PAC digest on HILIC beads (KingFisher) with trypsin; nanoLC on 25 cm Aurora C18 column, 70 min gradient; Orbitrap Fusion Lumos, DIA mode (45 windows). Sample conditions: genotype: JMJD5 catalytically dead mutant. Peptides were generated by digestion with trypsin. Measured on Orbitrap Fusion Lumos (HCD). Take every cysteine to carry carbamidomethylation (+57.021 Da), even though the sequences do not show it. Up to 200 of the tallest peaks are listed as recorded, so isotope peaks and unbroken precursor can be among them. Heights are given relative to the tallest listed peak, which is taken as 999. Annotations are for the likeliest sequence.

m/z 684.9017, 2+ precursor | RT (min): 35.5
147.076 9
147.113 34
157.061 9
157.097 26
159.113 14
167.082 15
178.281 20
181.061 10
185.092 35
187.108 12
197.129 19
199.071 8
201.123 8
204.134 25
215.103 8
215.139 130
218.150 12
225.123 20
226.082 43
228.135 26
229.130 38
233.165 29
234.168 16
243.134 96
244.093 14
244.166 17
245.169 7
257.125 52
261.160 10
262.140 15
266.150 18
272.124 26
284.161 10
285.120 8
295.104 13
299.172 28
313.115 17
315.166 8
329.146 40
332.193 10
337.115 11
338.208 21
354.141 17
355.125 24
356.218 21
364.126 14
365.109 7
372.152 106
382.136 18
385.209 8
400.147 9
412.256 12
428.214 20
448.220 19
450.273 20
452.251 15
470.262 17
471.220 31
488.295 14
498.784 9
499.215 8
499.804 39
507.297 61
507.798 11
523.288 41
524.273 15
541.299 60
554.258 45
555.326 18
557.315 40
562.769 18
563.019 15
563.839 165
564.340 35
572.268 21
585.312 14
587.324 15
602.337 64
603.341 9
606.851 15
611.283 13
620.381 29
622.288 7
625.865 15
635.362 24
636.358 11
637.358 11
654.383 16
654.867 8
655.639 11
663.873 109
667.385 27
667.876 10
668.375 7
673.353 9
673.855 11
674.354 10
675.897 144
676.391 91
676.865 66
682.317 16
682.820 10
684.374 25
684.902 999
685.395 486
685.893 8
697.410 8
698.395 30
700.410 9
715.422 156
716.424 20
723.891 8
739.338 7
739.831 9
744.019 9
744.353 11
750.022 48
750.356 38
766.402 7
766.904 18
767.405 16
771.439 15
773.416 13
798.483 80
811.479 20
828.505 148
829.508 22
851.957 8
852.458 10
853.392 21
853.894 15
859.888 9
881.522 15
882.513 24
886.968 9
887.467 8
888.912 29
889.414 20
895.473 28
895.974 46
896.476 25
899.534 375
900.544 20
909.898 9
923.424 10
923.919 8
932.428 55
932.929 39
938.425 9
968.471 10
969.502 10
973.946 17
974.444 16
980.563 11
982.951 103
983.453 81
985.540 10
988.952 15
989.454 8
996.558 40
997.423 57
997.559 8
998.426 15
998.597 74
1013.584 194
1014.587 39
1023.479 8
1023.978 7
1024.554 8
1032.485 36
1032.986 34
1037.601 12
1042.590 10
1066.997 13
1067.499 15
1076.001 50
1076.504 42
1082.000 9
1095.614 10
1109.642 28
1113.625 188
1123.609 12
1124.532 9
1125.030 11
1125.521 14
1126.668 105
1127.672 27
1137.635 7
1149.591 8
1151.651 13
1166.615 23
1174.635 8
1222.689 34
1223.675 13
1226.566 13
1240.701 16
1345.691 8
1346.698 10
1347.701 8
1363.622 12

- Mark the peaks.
  147.113 (y1 +K), 218.150 (y2 +A), 332.193 (y3 +N), 488.295 (y4 +R), 602.337 (y5 +N), 715.422 (y6 +L), 828.505 (y7 +I), 450.273 (y8++ +A), 1013.584 (y9 +N), 507.297 (y9++), 1126.668 (y10 +L), 563.839 (y10++), 620.381 (y11++ +I), 243.134 (b2 +EI), 356.218 (b3 +L), 470.262 (b4 +N), 541.299 (b5 +A), 654.383 (b6 +I), 1037.601 (b9 +LNR), 1151.651 (b10 +N), 1222.689 (b11 +A), 201.123 (y2-NH3), 315.166 (y3-NH3), 585.312 (y5-NH3), 698.395 (y6-NH3), 811.479 (y7-NH3), 882.513 (y8-NH3), 996.558 (y9-NH3), 498.784 (y9-NH3++), 1109.642 (y10-NH3), 555.326 (y10-NH3++), 225.123 (b2-H2O), 338.208 (b3-H2O), 452.251 (b4-H2O), 523.288 (b5-H2O), 524.273 (b5-NH3), 637.358 (b6-NH3), 215.139 (a2), 675.897 (precursor-H2O++), 684.902 (precursor++), 228.135 (internal-LN), 299.172 (internal-LNA), 412.256 (internal-ILNA), 507.798 (y9++ isotope), 564.340 (y10++ isotope), 603.341 (y5 isotope), 716.424 (y6 isotope), 829.508 (y7 isotope), 997.559 (y9-NH3 isotope), 1014.587 (y9 isotope), 1127.672 (y10 isotope)

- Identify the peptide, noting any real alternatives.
  EILNAILNRNAK, 99%